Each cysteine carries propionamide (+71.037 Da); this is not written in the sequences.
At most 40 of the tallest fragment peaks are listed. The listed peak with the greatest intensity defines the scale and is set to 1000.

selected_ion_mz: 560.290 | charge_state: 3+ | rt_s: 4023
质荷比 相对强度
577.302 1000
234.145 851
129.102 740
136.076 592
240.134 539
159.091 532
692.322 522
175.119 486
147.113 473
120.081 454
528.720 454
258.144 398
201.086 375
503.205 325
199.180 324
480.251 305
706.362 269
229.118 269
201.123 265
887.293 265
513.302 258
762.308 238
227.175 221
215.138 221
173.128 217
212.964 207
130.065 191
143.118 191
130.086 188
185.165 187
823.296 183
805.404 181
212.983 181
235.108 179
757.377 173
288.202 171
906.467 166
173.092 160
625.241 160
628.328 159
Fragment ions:
* 147.113 = y1+ +K
* 234.145 = y2+ +S
* 480.251 = y4+ +M(ox)V
* 577.302 = y5+ +P
* 692.322 = y6+ +D
* 805.404 = y7+ +I
* 906.467 = y8+ +T
* 258.144 = b3+ +GSL
* 129.102 = y1-H2O+
* 130.086 = y1-NH3+
* 513.302 = y5-CH4SO+
* 628.328 = y6-CH4SO+
* 240.134 = b3-H2O+
Call: GSLLIDSSTIDPM(ox)VSK, probability 0.99
Modifications: oxidation on M13; Share of listed intensity explained: 44%; Backbone bonds with an ion: 8 of 15; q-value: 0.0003; Protein's organism: Bos taurus; Measured neutral mass: 1677.848 Da; Stretches of unproven order: G1-L3, L4-S8, M13-V14

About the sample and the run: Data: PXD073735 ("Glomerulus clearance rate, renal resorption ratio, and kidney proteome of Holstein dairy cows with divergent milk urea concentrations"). Sample from Bos taurus. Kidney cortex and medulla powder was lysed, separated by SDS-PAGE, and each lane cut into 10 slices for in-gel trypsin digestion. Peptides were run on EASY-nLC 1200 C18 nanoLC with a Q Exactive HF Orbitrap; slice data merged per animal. Digestion was done with trypsin. The spectra were recorded on Q Exactive HF.